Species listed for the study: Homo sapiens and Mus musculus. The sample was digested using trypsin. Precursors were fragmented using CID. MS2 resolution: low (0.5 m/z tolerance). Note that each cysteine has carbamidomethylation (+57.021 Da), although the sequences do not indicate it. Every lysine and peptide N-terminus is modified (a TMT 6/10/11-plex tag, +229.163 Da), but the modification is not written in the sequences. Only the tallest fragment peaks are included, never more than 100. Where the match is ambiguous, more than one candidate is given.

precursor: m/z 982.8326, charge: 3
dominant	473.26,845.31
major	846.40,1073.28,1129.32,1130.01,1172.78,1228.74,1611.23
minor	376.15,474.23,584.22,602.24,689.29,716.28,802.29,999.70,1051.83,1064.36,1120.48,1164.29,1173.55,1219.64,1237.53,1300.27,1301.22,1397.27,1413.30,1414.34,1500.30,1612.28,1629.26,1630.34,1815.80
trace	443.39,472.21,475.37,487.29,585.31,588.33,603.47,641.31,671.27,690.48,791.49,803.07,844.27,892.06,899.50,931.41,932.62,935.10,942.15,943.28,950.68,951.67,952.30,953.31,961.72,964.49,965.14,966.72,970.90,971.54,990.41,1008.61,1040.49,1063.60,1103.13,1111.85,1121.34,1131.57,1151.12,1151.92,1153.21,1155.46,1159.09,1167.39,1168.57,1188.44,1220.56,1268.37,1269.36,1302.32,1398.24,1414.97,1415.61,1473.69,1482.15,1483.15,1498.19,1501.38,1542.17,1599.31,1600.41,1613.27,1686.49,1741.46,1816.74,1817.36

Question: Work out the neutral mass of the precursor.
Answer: M = (m/z − 1.00728) × 3 = 2945.476 Da.

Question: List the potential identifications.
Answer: EGATGAEPPQTETTSESLELSEPK
ID confidence: 0.99

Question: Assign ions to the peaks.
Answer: 376.15 -> y1, 473.26 -> y2, 474.23 -> y2 isotope, 487.29 -> b3, 588.33 -> b4, 602.24 -> y3, 689.29 -> y4, 690.48 -> y4 isotope, 716.28 -> b6, 802.29 -> y5, 845.31 -> b7, 846.40 -> b7 isotope, 931.41 -> y6, 999.70 -> b18-H2O^2, 1008.61 -> b18^2, 1051.83 -> y17^2, 1073.28 -> b19^2, 1120.48 -> b20-H2O^2, 1130.01 -> b20^2, 1131.57 -> y8, 1164.29 -> b21-H2O^2, 1167.39 -> b10, 1168.57 -> b10 isotope, 1172.78 -> b21^2, 1228.74 -> b22-H2O^2, 1237.53 -> b22^2, 1815.80 -> b16, 1816.74 -> b16 isotope

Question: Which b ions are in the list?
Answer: b3, b4, b6, b7, b10, b16, b18, b19, b20, b21 and b22.

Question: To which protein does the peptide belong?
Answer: Ankyrin-2 (Ank2, Q8C8R3, Mus musculus), residues 3106 to 3129.